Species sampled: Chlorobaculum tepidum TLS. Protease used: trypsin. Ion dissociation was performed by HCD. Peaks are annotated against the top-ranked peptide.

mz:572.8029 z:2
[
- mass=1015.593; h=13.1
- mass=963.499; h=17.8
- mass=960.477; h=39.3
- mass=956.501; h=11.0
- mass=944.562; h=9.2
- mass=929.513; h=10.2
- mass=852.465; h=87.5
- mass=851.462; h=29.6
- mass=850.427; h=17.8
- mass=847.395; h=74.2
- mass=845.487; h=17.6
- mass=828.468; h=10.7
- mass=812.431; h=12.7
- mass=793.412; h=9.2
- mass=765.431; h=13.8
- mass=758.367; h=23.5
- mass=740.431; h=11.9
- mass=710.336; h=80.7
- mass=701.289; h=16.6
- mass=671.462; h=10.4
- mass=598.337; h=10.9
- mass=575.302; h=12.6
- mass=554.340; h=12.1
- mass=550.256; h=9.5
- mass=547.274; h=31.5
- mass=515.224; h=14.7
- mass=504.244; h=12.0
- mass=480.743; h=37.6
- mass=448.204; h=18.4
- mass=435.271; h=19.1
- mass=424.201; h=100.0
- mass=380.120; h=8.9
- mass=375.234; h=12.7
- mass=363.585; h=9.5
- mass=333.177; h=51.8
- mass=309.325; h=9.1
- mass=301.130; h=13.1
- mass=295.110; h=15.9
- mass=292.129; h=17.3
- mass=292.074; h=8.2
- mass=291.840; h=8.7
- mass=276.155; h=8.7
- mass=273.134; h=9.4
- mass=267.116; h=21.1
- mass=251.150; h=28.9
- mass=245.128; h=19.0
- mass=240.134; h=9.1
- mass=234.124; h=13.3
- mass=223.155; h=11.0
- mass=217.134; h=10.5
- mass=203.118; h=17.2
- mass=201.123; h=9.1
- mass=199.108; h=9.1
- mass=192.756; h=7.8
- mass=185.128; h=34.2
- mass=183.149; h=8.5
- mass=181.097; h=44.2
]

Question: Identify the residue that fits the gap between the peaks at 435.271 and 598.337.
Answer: The gap comes to 163.066. The residue that fits is tyrosine (Y), residue mass 163.063.

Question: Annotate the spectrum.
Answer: b2 at 185.13, internal LH-CO at 223.16, internal LH at 251.15, internal HY-CO at 273.13, y2 at 276.16, internal HY at 301.13, y3 at 333.18, y7²⁺ at 424.20, b4 at 435.27, y4 at 448.20, y8²⁺ at 480.74, internal HYVD at 515.22, y5 at 547.27, b5 at 598.34, y6 at 710.34, b7 at 812.43, y7 at 847.40, y8 at 960.48

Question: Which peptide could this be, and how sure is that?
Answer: ALLHYVDGEK
Reliability: 0.99

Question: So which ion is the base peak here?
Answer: The ion y7²⁺ gives the peak at m/z 424.201; it corresponds to the last 7 residues (HYVDGEK), charge 2+.